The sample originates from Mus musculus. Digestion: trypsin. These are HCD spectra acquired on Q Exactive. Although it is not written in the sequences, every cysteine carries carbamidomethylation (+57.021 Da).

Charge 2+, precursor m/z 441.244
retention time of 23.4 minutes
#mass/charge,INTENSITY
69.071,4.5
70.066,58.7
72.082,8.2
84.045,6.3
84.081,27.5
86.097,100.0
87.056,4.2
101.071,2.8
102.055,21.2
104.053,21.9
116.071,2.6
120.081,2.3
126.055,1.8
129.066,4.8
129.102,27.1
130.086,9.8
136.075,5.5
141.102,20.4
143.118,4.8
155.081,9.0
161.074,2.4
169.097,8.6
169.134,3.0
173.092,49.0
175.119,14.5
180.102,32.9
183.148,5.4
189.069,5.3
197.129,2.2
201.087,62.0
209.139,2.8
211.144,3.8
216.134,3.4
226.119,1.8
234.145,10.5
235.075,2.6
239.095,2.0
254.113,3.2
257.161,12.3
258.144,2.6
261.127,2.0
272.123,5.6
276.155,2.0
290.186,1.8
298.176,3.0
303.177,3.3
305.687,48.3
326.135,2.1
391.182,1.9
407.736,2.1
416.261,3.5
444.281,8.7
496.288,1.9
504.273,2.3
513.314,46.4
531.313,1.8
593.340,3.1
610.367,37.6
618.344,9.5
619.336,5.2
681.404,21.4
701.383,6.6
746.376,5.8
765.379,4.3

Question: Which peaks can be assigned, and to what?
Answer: Imm-P (70.066), Imm-E-H2O (84.045), Imm-L/I (86.097), Imm-Q (101.071), Imm-E (102.055), internal-AP-CO (141.102), internal-AP (169.097), a2+ (173.092), y1+ (175.119), internal-PL-CO (183.148), b2+ (201.087), internal-PL (211.144), b3-H2O+ (254.113), y4++ (257.161), b3+ (272.123), y2+ (303.177), y5++ (305.687), y3+ (416.261), y4-NH3+ (496.288), y4+ (513.314), y5-NH3+ (593.340), y5+ (610.367), y6+ (681.404)

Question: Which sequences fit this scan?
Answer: AEAPPLQR
ID confidence: 99%